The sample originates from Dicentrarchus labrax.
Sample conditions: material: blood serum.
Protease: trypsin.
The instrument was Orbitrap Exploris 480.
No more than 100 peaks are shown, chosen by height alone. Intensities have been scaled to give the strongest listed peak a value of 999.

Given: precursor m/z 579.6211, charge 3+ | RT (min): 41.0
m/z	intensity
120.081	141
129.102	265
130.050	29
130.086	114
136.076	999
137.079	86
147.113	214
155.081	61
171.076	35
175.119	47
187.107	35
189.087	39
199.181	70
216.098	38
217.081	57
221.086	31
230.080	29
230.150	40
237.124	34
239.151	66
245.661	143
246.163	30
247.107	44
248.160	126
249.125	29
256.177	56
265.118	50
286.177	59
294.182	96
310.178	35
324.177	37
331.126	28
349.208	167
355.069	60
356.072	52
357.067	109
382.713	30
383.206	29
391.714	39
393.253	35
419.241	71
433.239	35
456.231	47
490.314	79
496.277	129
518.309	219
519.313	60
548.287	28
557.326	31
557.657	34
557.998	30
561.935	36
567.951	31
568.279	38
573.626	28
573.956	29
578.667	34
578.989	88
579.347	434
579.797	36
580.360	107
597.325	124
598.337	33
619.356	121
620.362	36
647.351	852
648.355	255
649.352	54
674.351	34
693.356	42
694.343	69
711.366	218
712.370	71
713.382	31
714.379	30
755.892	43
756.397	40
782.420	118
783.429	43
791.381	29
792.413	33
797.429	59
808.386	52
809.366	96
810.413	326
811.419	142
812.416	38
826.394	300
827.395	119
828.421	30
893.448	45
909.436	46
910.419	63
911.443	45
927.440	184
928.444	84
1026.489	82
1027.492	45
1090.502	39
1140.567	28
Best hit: VRYVEYTDNTFTTK, very strong, 99%
Modifications: none
Formula: C78H117N19O26
Calculated mass: 1735.8417 Da
Precursor mass error: -0.1 ppm
From protein: Hephaestin (cp, A0A8C4EIT7)
Residues: 429-442
Observed mass: 1735.841 Da
Annotated peaks: 147.113 y_1, 248.160 y_2, 349.208 y_3, 496.277 y_4, 597.325 y_5, 711.366 y_6, 826.394 y_7, 927.440 y_8, 1090.502 y_9, 256.177 b_2, 419.241 b_3, 518.309 b_4, 647.351 b_5, 324.177 b_5(2+), 810.413 b_6, 456.231 b_7(2+), 1026.489 b_8, 129.102 y_1-H2O, 130.086 y_1-NH3, 230.150 y_2-H2O, 693.356 y_6-H2O, 694.343 y_6-NH3, 808.386 y_7-H2O, 809.366 y_7-NH3, 909.436 y_8-H2O, 910.419 y_8-NH3, 239.151 b_2-NH3, 120.081 b_2-NH3(2+), 893.448 b_7-H2O, 490.314 a_4, 619.356 a_5, 782.420 a_6, 189.087 int(TD-CO), 216.098 int(NT), 217.081 int(TD), 237.124 int(YT-CO), 247.107 int(YT-H2O), 249.125 int(TF), 265.118 int(YT), 331.126 int(TDN), 136.076 imm(Y), 137.079 imm(Y) M+1, 519.313 b_4 M+1, 620.362 a_5 M+1, 648.355 b_5 M+1, 649.352 b_5 M+2, 712.370 y_6 M+1, 783.429 a_6 M+1, 811.419 b_6 M+1, 812.416 b_6 M+2, 827.395 y_7 M+1, 928.444 y_8 M+1, 1027.492 b_8 M+1